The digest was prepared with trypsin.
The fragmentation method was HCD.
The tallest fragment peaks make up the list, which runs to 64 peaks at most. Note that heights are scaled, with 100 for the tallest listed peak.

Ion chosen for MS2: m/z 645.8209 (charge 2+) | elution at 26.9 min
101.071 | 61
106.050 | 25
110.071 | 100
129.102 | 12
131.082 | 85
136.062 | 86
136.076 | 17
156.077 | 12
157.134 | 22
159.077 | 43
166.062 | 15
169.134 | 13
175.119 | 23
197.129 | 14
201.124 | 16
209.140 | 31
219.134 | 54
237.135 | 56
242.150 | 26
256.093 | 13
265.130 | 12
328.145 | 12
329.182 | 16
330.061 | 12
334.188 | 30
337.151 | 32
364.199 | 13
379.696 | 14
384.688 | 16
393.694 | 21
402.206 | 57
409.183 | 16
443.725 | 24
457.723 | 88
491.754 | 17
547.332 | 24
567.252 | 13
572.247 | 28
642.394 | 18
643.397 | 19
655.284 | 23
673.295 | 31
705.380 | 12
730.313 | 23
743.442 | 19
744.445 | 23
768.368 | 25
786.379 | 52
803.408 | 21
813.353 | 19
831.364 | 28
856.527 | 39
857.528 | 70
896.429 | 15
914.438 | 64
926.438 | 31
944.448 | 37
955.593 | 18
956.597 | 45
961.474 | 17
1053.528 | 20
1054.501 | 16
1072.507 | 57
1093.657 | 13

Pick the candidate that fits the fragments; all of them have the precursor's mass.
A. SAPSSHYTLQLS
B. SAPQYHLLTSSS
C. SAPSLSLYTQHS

SAPSSHYTLQLS, choice A.

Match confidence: very strong, 99%
Peaks accounted for: 101.071 immonium Q; 106.050 y1; 110.071 immonium H; 131.082 a2; 136.076 immonium Y; 159.077 b2; 201.124 y2-H2O; 219.134 y2; 329.182 y3-H2O; 409.183 internal PSSH; 567.252 b6; 572.247 internal PSSHY; 673.295 internal PSSHYT; 730.313 b7; 813.353 b8-H2O; 831.364 b8; 926.438 b9-H2O; 944.448 b9; 1054.501 b10-H2O; 1072.507 b10